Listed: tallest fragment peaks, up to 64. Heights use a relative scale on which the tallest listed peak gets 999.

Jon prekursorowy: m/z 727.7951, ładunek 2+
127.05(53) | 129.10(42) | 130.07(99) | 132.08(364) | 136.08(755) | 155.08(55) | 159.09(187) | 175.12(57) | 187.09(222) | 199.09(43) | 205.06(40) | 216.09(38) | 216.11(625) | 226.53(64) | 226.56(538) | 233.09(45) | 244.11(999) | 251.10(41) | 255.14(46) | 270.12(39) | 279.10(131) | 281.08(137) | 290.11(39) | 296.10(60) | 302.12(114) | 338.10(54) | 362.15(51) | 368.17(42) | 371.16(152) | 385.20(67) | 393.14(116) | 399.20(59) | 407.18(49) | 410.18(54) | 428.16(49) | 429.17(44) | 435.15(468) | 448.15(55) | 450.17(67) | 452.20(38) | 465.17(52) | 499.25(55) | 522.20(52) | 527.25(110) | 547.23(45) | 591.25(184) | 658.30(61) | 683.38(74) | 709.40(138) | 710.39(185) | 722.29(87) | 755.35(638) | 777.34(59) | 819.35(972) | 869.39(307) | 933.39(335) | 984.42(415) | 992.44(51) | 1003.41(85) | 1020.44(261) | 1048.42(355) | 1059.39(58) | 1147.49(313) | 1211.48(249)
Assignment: GWYDNPMRPGM[Oxidation]D (99%)
PTMs: oxidation on M11 | Chemical formula: C62H87N17O20S2 | Theoretical neutral mass: 1453.5755 Da | Share of listed intensity explained: 76% | Stretches of unproven order: G1-W2, M11-D12
Fragment assignments:
136.08: immonium Y
155.08: internal-PG
159.09: immonium W
205.06: internal-GM[Oxidation]
216.11: a2
244.11: b2
251.10: internal-YD-CO
279.10: internal-YD
281.08: y2
302.12: internal-PGM[Oxidation]
338.10: y3
371.16: y4-CH4SO
385.20: internal-PMR
393.14: internal-YDN
407.18: b3
410.18: y7++
435.15: y4
465.17: internal-WYD
499.25: internal-NPMR
522.20: b4
527.25: y5-CH4SO
591.25: y5
658.30: y6-CH4SO
722.29: y6
755.35: y7-CH4SO
819.35: y7
869.39: y8-CH4SO
933.39: y8
984.42: y9-CH4SO
992.44: a8
1003.41: b8-NH3
1020.44: b8
1048.42: y9
1147.49: y10-CH4SO
1211.48: y10

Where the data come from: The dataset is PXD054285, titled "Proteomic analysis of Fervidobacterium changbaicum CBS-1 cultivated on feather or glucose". The analysed material came from Fervidobacterium changbaicum. Recorded for this sample: strain: CBS-1; genome: CP026721. Protein digestion was performed with trypsin. Instrument for these spectra: Orbitrap Exploris 480.